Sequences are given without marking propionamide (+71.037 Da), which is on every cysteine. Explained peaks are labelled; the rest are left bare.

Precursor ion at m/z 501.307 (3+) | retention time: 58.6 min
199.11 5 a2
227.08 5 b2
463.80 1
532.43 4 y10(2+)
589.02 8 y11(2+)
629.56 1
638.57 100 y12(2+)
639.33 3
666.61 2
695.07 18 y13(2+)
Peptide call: ILVIHGPNLDLLGK
Confidence: 90%
Calculated monoisotopic mass: 1500.9028 Da | Backbone bonds with an ion: 4 of 13 | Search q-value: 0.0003 | Residues the ladder does not order: H5-K14

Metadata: Enzyme used for proteolysis: trypsin. Mass spectrometer: LTQ Orbitrap Velos. Fragmentation method: CID. MS2 resolution: low (0.5 m/z tolerance).